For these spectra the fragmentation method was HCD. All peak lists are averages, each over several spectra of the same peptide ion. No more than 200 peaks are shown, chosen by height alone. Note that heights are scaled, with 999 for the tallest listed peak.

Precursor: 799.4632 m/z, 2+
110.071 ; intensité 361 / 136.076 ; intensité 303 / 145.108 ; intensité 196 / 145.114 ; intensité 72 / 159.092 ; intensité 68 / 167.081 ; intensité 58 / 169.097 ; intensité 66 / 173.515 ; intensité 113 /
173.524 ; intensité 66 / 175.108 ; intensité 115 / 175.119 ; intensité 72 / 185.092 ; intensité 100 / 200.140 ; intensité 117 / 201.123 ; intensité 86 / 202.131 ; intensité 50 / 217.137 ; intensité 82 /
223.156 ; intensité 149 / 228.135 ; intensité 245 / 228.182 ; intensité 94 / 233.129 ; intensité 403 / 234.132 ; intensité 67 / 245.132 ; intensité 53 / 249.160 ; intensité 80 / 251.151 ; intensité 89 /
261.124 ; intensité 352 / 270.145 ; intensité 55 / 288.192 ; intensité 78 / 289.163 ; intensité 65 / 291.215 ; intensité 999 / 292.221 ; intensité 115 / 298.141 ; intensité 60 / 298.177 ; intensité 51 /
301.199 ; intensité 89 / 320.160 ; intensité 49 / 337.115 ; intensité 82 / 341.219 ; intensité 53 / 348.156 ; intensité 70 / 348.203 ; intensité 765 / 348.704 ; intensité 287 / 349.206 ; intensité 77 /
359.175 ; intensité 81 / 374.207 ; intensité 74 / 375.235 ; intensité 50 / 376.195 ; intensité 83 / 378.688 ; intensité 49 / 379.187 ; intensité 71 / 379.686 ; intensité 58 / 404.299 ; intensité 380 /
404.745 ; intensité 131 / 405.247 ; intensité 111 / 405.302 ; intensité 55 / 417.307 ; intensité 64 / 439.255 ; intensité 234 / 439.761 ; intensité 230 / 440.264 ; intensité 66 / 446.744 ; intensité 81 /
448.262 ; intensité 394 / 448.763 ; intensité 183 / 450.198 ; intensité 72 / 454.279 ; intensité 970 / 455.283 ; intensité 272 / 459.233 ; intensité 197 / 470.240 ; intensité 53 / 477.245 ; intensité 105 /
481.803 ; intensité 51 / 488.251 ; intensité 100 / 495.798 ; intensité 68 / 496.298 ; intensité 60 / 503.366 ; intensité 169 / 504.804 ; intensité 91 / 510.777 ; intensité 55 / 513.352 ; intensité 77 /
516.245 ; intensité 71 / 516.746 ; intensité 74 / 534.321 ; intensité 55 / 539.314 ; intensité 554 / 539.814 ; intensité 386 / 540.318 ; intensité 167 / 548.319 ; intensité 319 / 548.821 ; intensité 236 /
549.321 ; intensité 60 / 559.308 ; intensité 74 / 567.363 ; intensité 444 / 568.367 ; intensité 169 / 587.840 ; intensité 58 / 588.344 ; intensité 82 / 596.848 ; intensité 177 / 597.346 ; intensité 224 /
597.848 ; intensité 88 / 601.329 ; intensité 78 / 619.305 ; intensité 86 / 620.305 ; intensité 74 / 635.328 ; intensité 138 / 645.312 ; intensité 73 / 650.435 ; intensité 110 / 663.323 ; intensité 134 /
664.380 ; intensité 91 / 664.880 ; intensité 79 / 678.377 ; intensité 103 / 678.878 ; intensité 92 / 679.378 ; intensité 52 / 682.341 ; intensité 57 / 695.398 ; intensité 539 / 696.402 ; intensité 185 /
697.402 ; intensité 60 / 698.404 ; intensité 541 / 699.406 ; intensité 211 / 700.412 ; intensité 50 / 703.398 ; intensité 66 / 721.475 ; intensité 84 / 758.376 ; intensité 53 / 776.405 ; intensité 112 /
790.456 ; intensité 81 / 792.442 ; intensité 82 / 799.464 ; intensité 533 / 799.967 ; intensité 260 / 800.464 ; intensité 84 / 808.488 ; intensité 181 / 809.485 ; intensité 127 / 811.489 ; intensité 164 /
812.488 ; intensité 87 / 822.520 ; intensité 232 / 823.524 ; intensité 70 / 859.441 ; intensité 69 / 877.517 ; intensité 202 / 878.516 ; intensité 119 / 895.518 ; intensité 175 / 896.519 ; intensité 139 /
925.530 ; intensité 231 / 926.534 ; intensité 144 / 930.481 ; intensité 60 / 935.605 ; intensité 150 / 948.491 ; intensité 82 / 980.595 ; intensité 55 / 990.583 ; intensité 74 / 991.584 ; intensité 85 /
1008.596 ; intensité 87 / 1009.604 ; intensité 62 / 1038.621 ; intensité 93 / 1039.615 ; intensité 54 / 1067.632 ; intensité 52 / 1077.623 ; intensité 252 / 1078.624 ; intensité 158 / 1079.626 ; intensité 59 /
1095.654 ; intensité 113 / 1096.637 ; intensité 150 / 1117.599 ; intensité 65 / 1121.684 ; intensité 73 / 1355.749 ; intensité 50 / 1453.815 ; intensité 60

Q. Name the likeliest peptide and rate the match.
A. (itraq4)-GSSTWLTAFVLK(itraq4)
Certainty: 0.99

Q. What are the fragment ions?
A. y(1) 291.215, y(2) 404.299, y(3) 503.366, y(4) 650.435, y(5) 721.475, y(6) 822.520, y(7) 935.605, y(8) 1121.684, b(1) 202.131, b(2) 289.163, b(3) 376.195, b(4) 477.245, b(5) 663.323, b(6) 776.405, b(8) 948.491, b(4)-H2O 459.233, b(5)-H2O 645.312, b(7)-H2O 859.441, b(8)-H2O 930.481, a(3) 348.203, a(5) 635.328, precursor-H2O^2+ 790.456, precursor^2+ 799.464, int. TAF 320.160, int. STWL 488.251, Imm-W 159.092, cleaved tag 145.108, y(1) 13C 292.221, a(3) 13C 349.206, y(2) 13C 405.302, precursor^2+ 13C 799.967, precursor^2+ 13C2 800.464, y(6) 13C 823.524

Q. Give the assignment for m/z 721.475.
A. The ion at m/z 721.475 is y(5), corresponding to the last 5 residues (AFVLK), charge 1+.

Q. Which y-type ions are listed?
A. y1, y2, y3, y4, y5, y6, y7 and y8.